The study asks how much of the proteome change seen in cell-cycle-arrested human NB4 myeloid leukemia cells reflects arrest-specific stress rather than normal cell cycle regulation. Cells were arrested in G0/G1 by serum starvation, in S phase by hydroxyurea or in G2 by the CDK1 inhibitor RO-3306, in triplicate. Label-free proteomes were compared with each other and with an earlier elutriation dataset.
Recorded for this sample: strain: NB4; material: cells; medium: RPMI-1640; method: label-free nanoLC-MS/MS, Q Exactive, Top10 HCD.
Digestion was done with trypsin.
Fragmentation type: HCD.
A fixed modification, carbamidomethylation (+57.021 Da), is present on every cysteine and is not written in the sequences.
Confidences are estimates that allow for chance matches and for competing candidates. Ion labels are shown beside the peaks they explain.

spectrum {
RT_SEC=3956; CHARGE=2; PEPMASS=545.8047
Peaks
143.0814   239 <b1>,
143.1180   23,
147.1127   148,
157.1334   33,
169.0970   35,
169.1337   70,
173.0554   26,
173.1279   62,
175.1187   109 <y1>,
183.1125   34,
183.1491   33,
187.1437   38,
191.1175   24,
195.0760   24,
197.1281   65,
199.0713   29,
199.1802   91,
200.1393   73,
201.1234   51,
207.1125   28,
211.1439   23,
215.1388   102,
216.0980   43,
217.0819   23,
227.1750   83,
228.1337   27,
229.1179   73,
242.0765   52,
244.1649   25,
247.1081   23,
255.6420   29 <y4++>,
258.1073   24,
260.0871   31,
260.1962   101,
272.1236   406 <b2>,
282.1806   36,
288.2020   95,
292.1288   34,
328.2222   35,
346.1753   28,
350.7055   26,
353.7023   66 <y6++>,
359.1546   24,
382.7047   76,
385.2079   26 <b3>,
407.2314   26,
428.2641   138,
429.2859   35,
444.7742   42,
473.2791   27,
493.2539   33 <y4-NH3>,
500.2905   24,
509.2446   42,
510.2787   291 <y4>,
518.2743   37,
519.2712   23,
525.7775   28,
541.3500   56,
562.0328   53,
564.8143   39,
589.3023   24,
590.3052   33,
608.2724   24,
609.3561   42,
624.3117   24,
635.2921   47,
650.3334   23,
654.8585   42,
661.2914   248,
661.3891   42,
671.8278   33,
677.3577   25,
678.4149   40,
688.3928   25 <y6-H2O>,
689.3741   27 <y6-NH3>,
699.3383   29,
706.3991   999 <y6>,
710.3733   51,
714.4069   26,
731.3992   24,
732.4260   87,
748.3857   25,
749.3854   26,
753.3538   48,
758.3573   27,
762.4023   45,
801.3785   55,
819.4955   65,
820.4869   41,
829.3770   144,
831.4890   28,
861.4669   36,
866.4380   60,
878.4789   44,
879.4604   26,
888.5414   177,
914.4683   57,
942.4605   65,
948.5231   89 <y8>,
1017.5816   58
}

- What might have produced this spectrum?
  [Carbamyl]-VELPVPTHR
Confidence: confident, 98%

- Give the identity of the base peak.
  m/z 706.3991 is due to y6, that is, the last 6 residues (PVPTHR), charge 1+.

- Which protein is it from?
  Large ribosomal subunit protein uL4m (MRPL4, Q9BYD3), residues 51 to 59.